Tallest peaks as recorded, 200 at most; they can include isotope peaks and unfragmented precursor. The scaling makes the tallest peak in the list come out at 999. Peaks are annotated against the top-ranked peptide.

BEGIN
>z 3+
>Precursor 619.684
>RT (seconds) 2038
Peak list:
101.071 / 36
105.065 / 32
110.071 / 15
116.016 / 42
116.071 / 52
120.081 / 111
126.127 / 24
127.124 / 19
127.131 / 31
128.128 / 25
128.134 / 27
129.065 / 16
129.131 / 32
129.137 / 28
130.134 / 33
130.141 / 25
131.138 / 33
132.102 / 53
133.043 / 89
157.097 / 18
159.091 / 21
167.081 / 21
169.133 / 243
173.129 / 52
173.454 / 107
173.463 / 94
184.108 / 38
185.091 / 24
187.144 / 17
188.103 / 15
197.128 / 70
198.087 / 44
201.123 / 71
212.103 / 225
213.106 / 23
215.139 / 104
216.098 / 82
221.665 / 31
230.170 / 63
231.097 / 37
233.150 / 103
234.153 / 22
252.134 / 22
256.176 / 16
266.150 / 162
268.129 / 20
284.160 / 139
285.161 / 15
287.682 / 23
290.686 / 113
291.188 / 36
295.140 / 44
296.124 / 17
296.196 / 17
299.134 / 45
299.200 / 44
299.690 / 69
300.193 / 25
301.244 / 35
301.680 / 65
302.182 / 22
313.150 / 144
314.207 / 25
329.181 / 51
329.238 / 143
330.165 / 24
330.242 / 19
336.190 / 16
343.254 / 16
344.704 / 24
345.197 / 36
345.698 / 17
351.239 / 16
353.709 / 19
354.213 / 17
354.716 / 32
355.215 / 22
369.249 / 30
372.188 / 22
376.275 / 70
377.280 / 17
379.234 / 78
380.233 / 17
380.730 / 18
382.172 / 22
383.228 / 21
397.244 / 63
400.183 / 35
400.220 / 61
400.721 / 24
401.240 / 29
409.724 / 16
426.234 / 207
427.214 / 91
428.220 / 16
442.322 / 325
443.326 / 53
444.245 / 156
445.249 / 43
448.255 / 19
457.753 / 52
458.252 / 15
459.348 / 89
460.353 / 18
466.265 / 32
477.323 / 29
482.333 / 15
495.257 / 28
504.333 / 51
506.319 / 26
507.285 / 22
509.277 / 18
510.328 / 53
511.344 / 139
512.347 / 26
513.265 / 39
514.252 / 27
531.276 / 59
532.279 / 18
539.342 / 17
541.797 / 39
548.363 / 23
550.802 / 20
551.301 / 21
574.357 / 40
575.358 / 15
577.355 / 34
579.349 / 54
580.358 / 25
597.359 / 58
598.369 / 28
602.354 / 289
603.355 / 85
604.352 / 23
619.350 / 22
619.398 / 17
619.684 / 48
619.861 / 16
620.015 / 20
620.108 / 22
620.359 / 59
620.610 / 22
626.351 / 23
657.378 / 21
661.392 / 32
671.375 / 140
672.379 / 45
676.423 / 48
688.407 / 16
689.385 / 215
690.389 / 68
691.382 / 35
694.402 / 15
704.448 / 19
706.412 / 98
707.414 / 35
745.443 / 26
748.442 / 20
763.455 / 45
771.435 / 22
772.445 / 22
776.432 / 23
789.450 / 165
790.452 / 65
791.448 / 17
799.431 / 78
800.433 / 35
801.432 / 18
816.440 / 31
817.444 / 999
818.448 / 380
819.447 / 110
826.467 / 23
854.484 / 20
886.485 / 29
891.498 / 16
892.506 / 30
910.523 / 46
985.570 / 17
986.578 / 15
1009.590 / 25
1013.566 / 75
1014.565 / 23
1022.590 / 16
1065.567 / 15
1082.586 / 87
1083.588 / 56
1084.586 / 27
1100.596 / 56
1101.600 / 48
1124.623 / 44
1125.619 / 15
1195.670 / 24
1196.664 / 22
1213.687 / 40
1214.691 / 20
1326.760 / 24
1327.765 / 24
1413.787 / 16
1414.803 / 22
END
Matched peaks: 132.10 y1 +L, 233.15 y2 +T, 444.25 y4 +PN, 531.28 y5 +S, 329.24 b1 +[TMT6plex]-V, 442.32 b2 +L, 602.35 b3 +C[Carbamidomethyl], 689.39 b4 +S, 817.44 b5 +Q, 1013.57 b7 +PV, 1100.60 b8 +S, 1213.69 b9 +I, 1326.76 b10 +L, 1413.79 b11 +S, 215.14 y2-H2O, 329.18 y3-H2O, 330.17 y3-NH3, 426.23 y4-H2O, 427.21 y4-NH3, 513.27 y5-H2O, 514.25 y5-NH3, 626.35 y6-H2O, 826.47 y8-H2O, 1022.59 y10-H2O, 671.38 b4-H2O, 799.43 b5-H2O, 1082.59 b8-H2O, 1195.67 b9-H2O, 301.24 a1, 574.36 a3, 661.39 a4, 789.45 a5, 985.57 a7, 619.68 precursor^3, 157.10 internal-SP-CO, 167.08 internal-SP-H2O, 169.13 internal-PV-CO, 173.13 internal-SI-CO, 184.11 internal-PN-CO, 185.09 internal-SP, 188.10 internal-SQ-CO, 197.13 internal-PV, 198.09 internal-SQ-H2O, 201.12 internal-SI, 212.10 internal-PN, 216.10 internal-SQ, 266.15 internal-PVS-H2O, 284.16 internal-PVS, 295.14 internal-SQP-H2O, 296.20 internal-SIL-H2O, 299.13 internal-SPN, 300.19 internal-VSI, 313.15 internal-SQP, 314.21 internal-SIL, 397.24 internal-PVSI, 400.18 internal-SPNT, 401.24 internal-SILS, 510.33 internal-PVSIL, 597.36 internal-PVSILS, 101.07 imm(Q), 133.04 imm(C(cam)), 230.17 cleaved tag, 126.13 tag reporter, 127.12 tag reporter, 127.13 tag reporter, 128.13 tag reporter, 128.13 tag reporter, 129.13 tag reporter, 129.14 tag reporter, 130.13 tag reporter, 130.14 tag reporter, 131.14 tag reporter, 213.11 internal-PN+i, 234.15 y2+i, 285.16 internal-PVS+i, 330.24 b1+i, 428.22 y4-NH3+i, 443.33 b2+i, 445.25 y4+i, 532.28 y5+i, 575.36 a3+i, 603.36 b3+i, 620.02 precursor^3+i, 672.38 b4-H2O+i, 690.39 b4+i, 790.45 a5+i, 800.43 b5-H2O+i, 801.43 b5-H2O+2i, 818.45 b5+i, 819.45 b5+2i, 986.58 a7+i, 1014.57 b7+i, 1083.59 b8-H2O+i, 1084.59 b8-H2O+2i, 1101.60 b8+i, 1196.66 b9-H2O+i, 1214.69 b9+i, 1327.77 b10+i
ID: [TMT6plex]-VLC[Carbamidomethyl]SQPVSILSPNTL
Certainty: firm
Modified residues: a TMT 6/10/11-plex tag on the N-terminus and carbamidomethylation on C3 | Formula: C79[13C]4H142N19[15N]O25S | Calculated monoisotopic mass: 1856.0280 Da | Explained intensity: 68% | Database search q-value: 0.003 | Source protein: Acrosin-binding protein (ACRBP, Q8NEB7) | Residues: 121-135 | Protein's organism: Homo sapiens | Measured neutral mass: 1856.030 Da | Cleavage: one end was not made by the enzyme | Residues the ladder does not order: P6-V7, P12-N13

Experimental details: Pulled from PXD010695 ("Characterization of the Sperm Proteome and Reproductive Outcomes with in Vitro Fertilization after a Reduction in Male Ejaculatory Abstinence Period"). Sample origin: Homo sapiens. The sample: material: sperm from semen; clinical group: normal. Digested with trypsin. Mass spectrometer: Orbitrap Fusion. Fragmentation method: HCD.